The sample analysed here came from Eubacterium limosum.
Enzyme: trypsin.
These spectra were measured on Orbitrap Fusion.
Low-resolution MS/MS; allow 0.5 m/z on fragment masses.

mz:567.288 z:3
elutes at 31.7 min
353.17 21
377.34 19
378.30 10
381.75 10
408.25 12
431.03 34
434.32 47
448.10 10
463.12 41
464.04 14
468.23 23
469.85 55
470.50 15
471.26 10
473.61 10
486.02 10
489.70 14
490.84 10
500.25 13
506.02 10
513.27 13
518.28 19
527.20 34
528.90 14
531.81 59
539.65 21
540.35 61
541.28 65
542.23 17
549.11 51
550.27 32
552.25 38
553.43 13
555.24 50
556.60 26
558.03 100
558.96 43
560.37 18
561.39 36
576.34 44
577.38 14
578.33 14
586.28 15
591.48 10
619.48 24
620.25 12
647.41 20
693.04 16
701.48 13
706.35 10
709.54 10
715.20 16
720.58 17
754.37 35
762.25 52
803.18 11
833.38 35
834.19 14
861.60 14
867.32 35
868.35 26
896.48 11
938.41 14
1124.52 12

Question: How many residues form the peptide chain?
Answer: Peptide length = 17 residues.

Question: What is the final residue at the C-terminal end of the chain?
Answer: Lysine, written K.

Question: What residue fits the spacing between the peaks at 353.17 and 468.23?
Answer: The observed gap, 115.06, agrees with the residue mass of aspartate (D), 115.03.

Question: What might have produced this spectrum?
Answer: GPVVDSQALADALNSDK
ID confidence: 99%
Next best: none close

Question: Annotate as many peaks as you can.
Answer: 469.85 (b10++), 762.25 (y7), 555.24 (b6), 434.32 (b9++), 576.34 (y5), 463.12 (y4), 561.39 (precursor-H2O+++), 754.37 (b8), 833.38 (y8), 867.32 (b9), 527.20 (b11++), 619.48 (b13++), 468.23 (b5), 353.17 (b4), 647.41 (y6), 518.28 (b11-H2O++), 464.04 (y4 13C), 938.41 (b10), 577.38 (y5 13C), 834.19 (y8 13C), 1124.52 (b12), 381.75 (y7++), 473.61 (y9++)

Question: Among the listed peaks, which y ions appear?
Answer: y4, y5, y6, y7, y8 and y9.

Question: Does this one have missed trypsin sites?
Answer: Missed sites: 0.

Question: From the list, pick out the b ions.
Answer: b4, b5, b6, b8, b9, b10, b11, b12 and b13.

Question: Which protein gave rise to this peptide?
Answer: Hydroxyacid dehydrogenase (B2M23_02585, A0AAC9W1Y3), residues 235 to 251; it is shared, with other genes numbering 1.